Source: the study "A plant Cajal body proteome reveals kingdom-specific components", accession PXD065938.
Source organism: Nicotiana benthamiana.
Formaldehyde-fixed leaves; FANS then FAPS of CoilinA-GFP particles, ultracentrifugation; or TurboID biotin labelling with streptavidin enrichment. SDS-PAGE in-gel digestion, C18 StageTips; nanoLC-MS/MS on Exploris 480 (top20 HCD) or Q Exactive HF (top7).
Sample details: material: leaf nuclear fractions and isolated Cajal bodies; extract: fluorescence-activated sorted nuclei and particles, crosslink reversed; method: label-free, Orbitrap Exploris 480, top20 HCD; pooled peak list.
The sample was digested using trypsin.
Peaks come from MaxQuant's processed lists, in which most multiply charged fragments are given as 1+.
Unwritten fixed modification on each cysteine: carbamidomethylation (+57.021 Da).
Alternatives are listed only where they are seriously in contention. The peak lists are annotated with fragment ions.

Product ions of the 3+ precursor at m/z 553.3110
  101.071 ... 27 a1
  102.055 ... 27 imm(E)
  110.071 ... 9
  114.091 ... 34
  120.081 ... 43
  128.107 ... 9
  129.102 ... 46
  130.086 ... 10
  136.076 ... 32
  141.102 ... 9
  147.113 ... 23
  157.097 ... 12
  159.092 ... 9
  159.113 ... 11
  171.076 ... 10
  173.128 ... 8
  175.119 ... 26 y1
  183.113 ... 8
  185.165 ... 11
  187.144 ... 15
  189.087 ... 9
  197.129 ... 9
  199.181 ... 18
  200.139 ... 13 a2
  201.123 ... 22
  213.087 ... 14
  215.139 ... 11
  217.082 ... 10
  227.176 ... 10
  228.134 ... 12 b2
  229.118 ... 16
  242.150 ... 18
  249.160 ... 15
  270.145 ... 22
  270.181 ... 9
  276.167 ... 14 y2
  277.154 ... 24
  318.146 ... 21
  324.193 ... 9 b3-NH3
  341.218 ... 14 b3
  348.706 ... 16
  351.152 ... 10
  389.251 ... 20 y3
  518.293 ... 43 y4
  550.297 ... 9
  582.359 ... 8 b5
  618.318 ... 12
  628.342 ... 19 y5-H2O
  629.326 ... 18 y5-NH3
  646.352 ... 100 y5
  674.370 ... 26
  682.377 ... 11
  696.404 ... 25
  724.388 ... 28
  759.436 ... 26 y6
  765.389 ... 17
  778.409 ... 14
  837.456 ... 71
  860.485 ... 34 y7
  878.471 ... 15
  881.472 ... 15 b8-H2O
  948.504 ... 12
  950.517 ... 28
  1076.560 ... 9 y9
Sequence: QVILQSETIQELTR
Conf.: firm
Lower-ranked matches: nothing close
Modified residues: none; Chemical formula: C71H124N20O25; Precursor mass error: +3.9 ppm; Order taken from the database: Q1-V2, L4-Q5, S6-E7